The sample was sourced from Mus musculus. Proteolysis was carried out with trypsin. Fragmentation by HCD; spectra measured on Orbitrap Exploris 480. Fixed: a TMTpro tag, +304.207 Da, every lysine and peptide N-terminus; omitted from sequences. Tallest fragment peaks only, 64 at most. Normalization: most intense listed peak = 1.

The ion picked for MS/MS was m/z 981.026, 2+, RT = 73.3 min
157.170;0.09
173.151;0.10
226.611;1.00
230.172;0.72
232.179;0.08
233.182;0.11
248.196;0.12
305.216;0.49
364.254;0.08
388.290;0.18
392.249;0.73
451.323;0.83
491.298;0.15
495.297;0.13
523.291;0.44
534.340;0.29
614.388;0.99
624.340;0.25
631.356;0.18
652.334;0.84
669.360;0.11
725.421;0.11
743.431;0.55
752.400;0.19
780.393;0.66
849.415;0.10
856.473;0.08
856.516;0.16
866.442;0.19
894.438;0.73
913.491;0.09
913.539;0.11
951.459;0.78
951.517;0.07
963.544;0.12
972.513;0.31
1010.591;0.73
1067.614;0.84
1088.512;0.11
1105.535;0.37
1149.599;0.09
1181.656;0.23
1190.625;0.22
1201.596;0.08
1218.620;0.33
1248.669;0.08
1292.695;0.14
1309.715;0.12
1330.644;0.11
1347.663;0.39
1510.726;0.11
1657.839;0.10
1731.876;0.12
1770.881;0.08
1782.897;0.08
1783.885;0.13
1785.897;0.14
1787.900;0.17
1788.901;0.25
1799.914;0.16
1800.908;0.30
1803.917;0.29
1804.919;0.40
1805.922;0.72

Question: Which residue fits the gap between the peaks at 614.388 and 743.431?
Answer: Subtraction gives 129.043, which matches the residue mass of glutamate (E) (129.043).

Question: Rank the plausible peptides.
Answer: SMEQNGPGLEYK
Confidence: 0.99
Could also be: none

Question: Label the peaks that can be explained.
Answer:
ion	m/z
y1	451.32
y2	614.39
y3	743.43
y4	856.52
y5	913.54
y6	1010.59
y7	1067.61
y8	1181.66
y9	1309.72
b1	392.25
b2	523.29
b3	652.33
b4	780.39
b5	894.44
b6	951.46
b8	1105.54
b9	1218.62
b10	1347.66
b11	1510.73
y3-H2O	725.42
y9-NH3	1292.70
b8-NH3	1088.51
b9-NH3	1201.60
b10-NH3	1330.64
a1	364.25
a2	495.30
a3	624.34
a4	752.40
a5	866.44
a9	1190.63
parent-NH3^2+	972.51
cleaved tag	305.22

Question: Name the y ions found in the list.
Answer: y1, y2, y3, y4, y5, y6, y7, y8 and y9.

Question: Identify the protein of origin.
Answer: Neural cell adhesion molecule L1-like protein (Chl1, P70232), residues 737 to 748.